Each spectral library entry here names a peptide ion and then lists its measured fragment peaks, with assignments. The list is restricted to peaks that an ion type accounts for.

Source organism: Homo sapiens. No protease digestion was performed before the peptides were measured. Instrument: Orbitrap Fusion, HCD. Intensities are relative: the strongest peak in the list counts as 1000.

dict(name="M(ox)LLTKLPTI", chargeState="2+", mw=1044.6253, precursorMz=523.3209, ms2=[(84.080,374,"immonium K-NH3"),(86.096,1000,"immonium L/I"),(132.102,221,"y1"),(197.128,98,"b2-CH4SO"),(215.139,67,"y2-H2O"),(233.132,519,"a2"),(233.149,139,"y2"),(261.127,251,"b2"),(310.213,71,"b3-CH4SO"),(312.192,54,"y3-H2O"),(325.223,45,"internal LTK-H2O"),(330.202,344,"y3"),(343.234,102,"internal LTK"),(374.211,253,"b3"),(407.250,42,"b7^2"),(443.287,77,"y4"),(456.318,195,"internal LLTK"),(457.774,99,"b8^2"),(475.260,48,"b4"),(491.321,128,"parent-CH4SO^2"),(514.315,212,"parent-H2O^2"),(571.381,47,"y5"),(603.354,36,"b5"),(652.439,57,"b6-CH4SO"),(672.430,262,"y6"),(716.438,169,"b6"),(785.512,310,"y7"),(914.533,73,"b8")])
P(correct): 99%

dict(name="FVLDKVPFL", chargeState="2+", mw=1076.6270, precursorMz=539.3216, ms2=[(84.081,77,"immonium K-NH3"),(86.097,286,"immonium L/I"),(120.081,1000,"immonium F"),(132.103,118,"y1"),(185.166,19,"internal VL-CO"),(197.130,12,"internal VP"),(201.125,15,"internal LD-CO"),(213.162,15,"internal VL"),(217.135,153,"internal PF-CO"),(219.151,822,"a2"),(229.120,16,"internal LD"),(244.131,70,"internal DK"),(245.131,157,"internal PF"),(247.146,484,"b2"),(279.173,104,"y2"),(343.200,46,"b6-NH3^2"),(357.216,94,"internal LDK"),(360.231,48,"b3"),(376.226,375,"y3"),(400.243,25,"b7^2"),(416.256,28,"y7^2"),(456.286,408,"internal VLDK"),(465.790,12,"y8^2"),(473.778,42,"b8^2"),(475.258,26,"b4"),(475.296,52,"y4"),(530.321,24,"parent-H2O^2"),(603.352,11,"b5"),(603.393,29,"y5"),(684.413,25,"b6-H2O"),(700.408,52,"y6-H2O"),(702.424,174,"b6"),(718.420,157,"y6"),(799.478,31,"b7"),(831.505,765,"y7"),(930.573,22,"y8"),(946.547,81,"b8")])
P(correct): 99%

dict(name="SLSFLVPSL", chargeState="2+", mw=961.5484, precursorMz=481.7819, ms2=[(86.096,364,"immonium L/I"),(120.081,106,"immonium F"),(132.102,148,"y1"),(157.097,107,"internal PS-CO"),(167.081,22,"internal PS-H2O"),(173.128,575,"a2"),(183.113,12,"b2-H2O"),(185.092,189,"internal PS"),(185.165,20,"internal LV-CO"),(197.128,14,"internal VP"),(201.123,254,"b2"),(207.113,126,"internal SF-CO"),(213.160,10,"internal LV"),(219.134,160,"y2"),(233.165,25,"internal FL-CO"),(235.108,171,"internal SF"),(261.160,33,"internal FL"),(270.145,106,"b3-H2O"),(288.155,56,"b3"),(298.176,90,"y3-H2O"),(316.187,1000,"y3"),(330.181,48,"internal LSF-H2O"),(348.192,158,"internal LSF"),(360.227,14,"internal FLV"),(397.244,12,"y4-H2O"),(407.229,19,"a4"),(415.255,174,"y4"),(417.213,152,"b4-H2O"),(435.224,39,"b4"),(447.260,78,"internal SFLV"),(472.778,43,"parent-H2O^2"),(520.313,47,"a5"),(530.297,164,"b5-H2O"),(548.308,143,"b5"),(619.381,40,"a6"),(629.365,201,"b6-H2O"),(647.375,212,"b6"),(726.417,13,"b7-H2O"),(744.428,53,"b7"),(762.438,52,"y7"),(813.449,23,"b8-H2O"),(831.459,38,"b8")])
P(correct): 99%

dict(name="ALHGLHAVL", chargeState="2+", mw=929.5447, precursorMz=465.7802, ms2=[(86.096,1000,"immonium L/I"),(110.071,477,"immonium H"),(132.101,61,"y1"),(157.133,201,"a2"),(185.128,50,"b2"),(231.170,58,"y2"),(304.177,58,"b3-H2O"),(308.171,166,"internal LHG"),(315.179,274,"b6^2"),(322.187,56,"b3"),(350.698,304,"b7^2"),(373.719,126,"y7^2"),(379.209,129,"b4"),(400.232,390,"b8^2"),(445.231,70,"internal HGLH"),(456.772,53,"parent-H2O^2"),(492.293,75,"b5"),(601.361,43,"a6"),(609.370,54,"y6"),(629.351,88,"b6"),(700.389,119,"b7"),(746.431,44,"y7")])
P(correct): 99%

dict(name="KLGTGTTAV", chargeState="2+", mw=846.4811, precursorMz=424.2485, ms2=[(74.060,145,"immonium T"),(84.081,445,"immonium K-NH3"),(86.096,84,"immonium L/I"),(118.086,1000,"y1"),(145.097,35,"internal TA-CO"),(155.082,37,"internal TA-H2O"),(159.077,55,"internal GT"),(171.113,34,"y2-H2O"),(173.092,45,"internal TA"),(189.124,249,"y2"),(214.191,28,"a2"),(224.177,25,"b2-H2O"),(242.186,36,"b2"),(290.172,34,"y3"),(299.208,31,"b3"),(321.185,44,"b7-H2O^2"),(356.704,181,"b8-H2O^2"),(365.709,89,"b8^2"),(382.245,28,"b4-H2O"),(400.257,37,"b4"),(415.244,94,"parent-H2O^2"),(457.278,23,"b5"),(540.315,61,"b6-H2O"),(558.326,85,"b6"),(606.313,42,"y7"),(641.363,282,"b7-H2O"),(659.374,380,"b7"),(702.417,43,"a8"),(712.402,102,"b8-H2O"),(730.411,917,"b8")])
P(correct): 99%